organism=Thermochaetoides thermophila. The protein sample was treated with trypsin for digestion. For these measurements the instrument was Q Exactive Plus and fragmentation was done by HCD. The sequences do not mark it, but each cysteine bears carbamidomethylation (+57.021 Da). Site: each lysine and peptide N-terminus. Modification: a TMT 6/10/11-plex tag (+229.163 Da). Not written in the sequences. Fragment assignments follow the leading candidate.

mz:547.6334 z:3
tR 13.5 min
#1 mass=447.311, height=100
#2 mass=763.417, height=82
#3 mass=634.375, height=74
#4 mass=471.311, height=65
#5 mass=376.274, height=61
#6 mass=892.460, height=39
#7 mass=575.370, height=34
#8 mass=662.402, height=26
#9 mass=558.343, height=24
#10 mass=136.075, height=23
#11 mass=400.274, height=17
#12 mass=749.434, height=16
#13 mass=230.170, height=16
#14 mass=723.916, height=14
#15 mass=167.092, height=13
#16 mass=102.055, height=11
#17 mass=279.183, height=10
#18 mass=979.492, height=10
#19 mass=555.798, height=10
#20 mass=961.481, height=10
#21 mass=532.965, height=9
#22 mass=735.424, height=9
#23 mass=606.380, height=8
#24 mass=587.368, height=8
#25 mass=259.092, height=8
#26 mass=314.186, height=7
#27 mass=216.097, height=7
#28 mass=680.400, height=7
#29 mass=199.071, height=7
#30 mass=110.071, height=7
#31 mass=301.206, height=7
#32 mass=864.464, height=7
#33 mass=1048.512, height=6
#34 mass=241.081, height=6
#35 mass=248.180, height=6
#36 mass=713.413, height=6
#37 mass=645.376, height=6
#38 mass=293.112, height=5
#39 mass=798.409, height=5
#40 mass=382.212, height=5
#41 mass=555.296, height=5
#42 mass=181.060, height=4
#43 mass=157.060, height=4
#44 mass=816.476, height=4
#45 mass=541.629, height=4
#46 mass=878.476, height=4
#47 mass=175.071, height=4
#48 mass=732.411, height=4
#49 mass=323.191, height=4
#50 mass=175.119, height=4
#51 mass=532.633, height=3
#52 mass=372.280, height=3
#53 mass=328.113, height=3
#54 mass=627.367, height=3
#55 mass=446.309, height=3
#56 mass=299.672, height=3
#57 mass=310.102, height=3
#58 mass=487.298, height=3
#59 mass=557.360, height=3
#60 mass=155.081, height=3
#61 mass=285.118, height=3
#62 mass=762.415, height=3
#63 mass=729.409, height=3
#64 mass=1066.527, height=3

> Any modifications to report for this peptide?
Nope.

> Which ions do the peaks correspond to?
376.274 y1 +K
447.311 y2 +A
575.370 y3 +Q
662.402 y4 +S
749.434 y5 +S
878.476 y6 +E
301.206 b1 +A
400.274 b2 +V
471.311 b3 +A
634.375 b4 +Y
763.417 b5 +E
892.460 b6 +E
979.492 b7 +S
1066.527 b8 +S
557.360 y3-H2O
558.343 y3-NH3
645.376 y4-NH3
323.191 y4-NH3^2
732.411 y5-NH3
961.481 b7-H2O
1048.512 b8-H2O
372.280 a2
606.380 a4
735.424 a5
864.464 a6
541.629 precursor-H2O^3
157.060 SS-H2O internal
175.071 SS internal
216.097 SQ internal
241.081 EE-H2O internal
259.092 EE internal
293.112 YE internal
102.055 imm E
136.075 imm Y
230.170 intact tag

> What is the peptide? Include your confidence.
AVAYEESSQAK
Match probability: 99%

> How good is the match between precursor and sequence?
Against the calculated m/z of 547.6347, the error is -2.4 ppm.

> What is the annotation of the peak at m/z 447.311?
Assignment for m/z 447.311: y2, i.e. the last 2 residues (AK), charge 1+.

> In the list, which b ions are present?
b1, b2, b3, b4, b5, b6, b7 and b8.